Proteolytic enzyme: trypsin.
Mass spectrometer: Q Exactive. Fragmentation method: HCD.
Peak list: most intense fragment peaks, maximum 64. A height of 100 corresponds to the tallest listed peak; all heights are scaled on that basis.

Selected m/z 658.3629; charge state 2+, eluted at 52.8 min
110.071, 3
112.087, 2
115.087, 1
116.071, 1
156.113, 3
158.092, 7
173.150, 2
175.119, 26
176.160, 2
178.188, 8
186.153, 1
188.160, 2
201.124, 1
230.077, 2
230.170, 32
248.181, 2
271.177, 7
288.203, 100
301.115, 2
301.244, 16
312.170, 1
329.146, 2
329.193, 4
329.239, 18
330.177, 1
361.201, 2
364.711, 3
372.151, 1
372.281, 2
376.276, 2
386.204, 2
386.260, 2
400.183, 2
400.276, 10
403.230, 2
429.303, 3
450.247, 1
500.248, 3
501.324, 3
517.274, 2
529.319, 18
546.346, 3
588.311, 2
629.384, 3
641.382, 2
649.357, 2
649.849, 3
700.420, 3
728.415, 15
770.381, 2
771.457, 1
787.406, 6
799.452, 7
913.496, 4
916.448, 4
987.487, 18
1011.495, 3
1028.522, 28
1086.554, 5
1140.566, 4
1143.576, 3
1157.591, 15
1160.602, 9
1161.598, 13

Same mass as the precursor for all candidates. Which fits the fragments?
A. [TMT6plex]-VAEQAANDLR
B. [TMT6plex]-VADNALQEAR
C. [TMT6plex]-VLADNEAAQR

A fits best. Matched b and y fragment ions: 16 for A, 5 for B and 3 for C.

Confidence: near certain
Peak labels: imm(R-NH3) = 112.087; y1-NH3 = 158.092; y1 = 175.119; ND internal = 230.077; intact tag = 230.170; y2-NH3 = 271.177; y2 = 288.203; AND internal = 301.115; a1 = 301.244; AEQ internal = 329.146; b1 = 329.239; y6^2 = 330.177; AAND internal = 372.151; a2 = 372.281; y3-NH3 = 386.204; AEQA internal = 400.183; b2 = 400.276; y3 = 403.230; y4-NH3 = 500.248; a3 = 501.324; y4 = 517.274; b3 = 529.319; y5 = 588.311; p-H2O^2 = 649.357; p-NH3^2 = 649.849; a5 = 700.420; b5 = 728.415; y7-NH3 = 770.381; a6 = 771.457; y7 = 787.406; b6 = 799.452; b7 = 913.496; y8 = 916.448; y9 = 987.487; b8-NH3 = 1011.495; b8 = 1028.522